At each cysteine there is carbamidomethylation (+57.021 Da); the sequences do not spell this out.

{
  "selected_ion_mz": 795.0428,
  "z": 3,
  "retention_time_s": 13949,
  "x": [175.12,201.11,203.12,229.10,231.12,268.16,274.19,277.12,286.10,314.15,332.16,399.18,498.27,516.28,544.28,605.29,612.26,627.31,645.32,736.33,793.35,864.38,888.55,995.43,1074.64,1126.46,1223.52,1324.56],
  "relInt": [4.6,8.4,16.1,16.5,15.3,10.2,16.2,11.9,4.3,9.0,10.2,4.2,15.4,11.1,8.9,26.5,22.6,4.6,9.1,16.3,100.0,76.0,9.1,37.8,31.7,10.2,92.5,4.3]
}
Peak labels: y_1 at 175.12, y_2 at 274.19, y_5 at 605.29, y_6 at 736.33, y_7 at 793.35, y_8 at 864.38, y_9 at 995.43, y_10 at 1126.46, y_11 at 1223.52, y_11(2+) at 612.26, y_12 at 1324.56, b_2 at 231.12, b_3 at 332.16, b_5 at 516.28, b_3-18 at 314.15, b_5-18 at 498.27, a_2 at 203.12, internal-PM-28 at 201.11, internal-PM at 229.10, internal-PGI at 268.16, internal-FE at 277.12, internal-PGIFE at 544.28, internal-PGIFET at 645.32
Candidate peptides:
1) VMTIAPGIFETPMMAGMSDEVR | 99%
Mods: none | Molecular formula: C102H167N25O32S4 | Monoisotopic mass: 2382.1092 Da | Protein: 3-hydroxyacyl-CoA dehydrogenase type-2 (fadBA, Q88KS5) | Residues: 186-207 | Protein's organism: Pseudomonas putida | Neutral mass: 2382.107 Da | Stretches of unproven order: V1-M2, I4-A5, P6-E10, S18-E20

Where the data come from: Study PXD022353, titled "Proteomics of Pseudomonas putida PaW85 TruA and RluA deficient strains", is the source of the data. The origin of the sample is Pseudomonas putida KT2440. Conditions of this sample: strain: PaW85 (KT2440 isogenic); material: whole cells; genotype: truA deletion; medium: M9 glucose + casamino acids; time: mid-log phase. Protease for the digest: trypsin. Spectra were acquired on LTQ Orbitrap XL.